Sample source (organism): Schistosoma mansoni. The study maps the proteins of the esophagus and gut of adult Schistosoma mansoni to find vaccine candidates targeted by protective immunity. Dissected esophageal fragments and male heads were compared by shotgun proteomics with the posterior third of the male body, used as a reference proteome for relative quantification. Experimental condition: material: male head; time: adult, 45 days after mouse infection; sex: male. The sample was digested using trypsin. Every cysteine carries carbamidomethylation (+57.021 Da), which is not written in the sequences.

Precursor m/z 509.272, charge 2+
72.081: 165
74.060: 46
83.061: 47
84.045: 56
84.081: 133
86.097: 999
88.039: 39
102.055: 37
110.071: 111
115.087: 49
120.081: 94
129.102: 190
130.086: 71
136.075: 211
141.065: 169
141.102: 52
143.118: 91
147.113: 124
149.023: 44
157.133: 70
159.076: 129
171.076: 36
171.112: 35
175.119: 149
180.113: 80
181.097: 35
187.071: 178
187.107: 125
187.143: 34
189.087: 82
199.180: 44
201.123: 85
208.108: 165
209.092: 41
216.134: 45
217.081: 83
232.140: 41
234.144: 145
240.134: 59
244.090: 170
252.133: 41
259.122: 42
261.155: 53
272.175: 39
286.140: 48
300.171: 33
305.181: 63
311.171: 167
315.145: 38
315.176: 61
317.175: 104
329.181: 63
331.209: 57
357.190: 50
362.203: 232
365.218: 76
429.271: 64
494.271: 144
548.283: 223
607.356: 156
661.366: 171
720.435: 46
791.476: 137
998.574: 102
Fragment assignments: 147.11 y1 +K; 234.14 y2 +S; 305.18 y3 +A; 362.20 y4 +G; 548.28 y5 +W; 661.37 y6 +L; 187.07 b2 +AD; 244.09 b3 +G; 129.10 y1-H2O; 130.09 y1-NH3; 216.13 y2-H2O; 159.08 a2; 286.14 internal-DGL; 315.15 internal-WGA; 357.19 internal-LWG; 84.08 immonium K-NH3; 86.10 immonium L/I; 88.04 immonium D
Peptide candidates:
  ADGLLWGASK	high, 99%
Modifications: none | Elemental formula: C46H72N12O14 | Calculated monoisotopic mass: 1016.5291 Da | Bond coverage: 8 of 9 | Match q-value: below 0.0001 | Protein: Putative elongation factor-1 beta,delta (A0A3Q0KBP0) | Protein positions: 181-190 | Organism: Schistosoma mansoni | Residues the ladder does not order: A1-D2